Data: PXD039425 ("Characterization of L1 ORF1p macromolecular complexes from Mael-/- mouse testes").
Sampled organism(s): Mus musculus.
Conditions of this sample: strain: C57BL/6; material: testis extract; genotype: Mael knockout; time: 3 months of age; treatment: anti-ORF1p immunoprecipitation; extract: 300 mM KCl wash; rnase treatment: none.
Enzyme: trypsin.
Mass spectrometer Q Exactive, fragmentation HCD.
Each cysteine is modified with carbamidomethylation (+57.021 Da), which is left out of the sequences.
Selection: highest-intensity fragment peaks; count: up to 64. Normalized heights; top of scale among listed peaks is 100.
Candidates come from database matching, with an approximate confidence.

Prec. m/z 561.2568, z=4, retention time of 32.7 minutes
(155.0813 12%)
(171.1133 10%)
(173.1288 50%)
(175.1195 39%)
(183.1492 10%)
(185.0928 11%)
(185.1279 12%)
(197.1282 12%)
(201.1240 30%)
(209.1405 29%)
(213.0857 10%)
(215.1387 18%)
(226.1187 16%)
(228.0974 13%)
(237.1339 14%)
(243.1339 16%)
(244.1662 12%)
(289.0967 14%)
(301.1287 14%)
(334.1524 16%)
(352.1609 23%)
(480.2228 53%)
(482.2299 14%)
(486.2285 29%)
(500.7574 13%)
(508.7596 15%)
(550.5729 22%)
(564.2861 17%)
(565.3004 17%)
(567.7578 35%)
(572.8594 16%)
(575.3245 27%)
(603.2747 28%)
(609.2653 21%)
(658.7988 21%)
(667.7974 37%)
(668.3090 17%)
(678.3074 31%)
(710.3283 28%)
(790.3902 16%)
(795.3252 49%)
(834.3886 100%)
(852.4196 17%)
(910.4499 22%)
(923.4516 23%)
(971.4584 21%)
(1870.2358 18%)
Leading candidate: HVDQEDAIEAYHGVCQTNR 0.99
PTMs: only the fixed ones; Chemical formula: C92H140N30O34S; Error: +5.0 ppm; Intensity explained: 57%; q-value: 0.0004; Source protein: Unconventional myosin-Vb (Myo5b, P21271); Residues: 1293-1311; Protein's organism: Mus musculus; Measured neutral mass: 2240.998 Da; Order taken from the database: H1-V2, D6-A7, G13-V14, C15-N18
Peak labels:
| m/z | ion |
|---|---|
| 175.1195 | y1 |
| 678.3074 | y5 |
| 834.3886 | y7 |
| 971.4584 | y8 |
| 486.2285 | y8^2 |
| 567.7578 | y9^2 |
| 603.2747 | y10^2 |
| 667.7974 | y11^2 |
| 237.1339 | b2 |
| 352.1609 | b3 |
| 480.2228 | b4 |
| 609.2653 | b5 |
| 795.3252 | b7 |
| 658.7988 | y11-18^2 |
| 334.1524 | b3-18 |
| 209.1405 | a2 |
| 185.1279 | internal AI |
| 215.1387 | internal IE-28 |
| 243.1339 | internal IE |
| 289.0967 | internal CQ |
| 301.1287 | internal YH |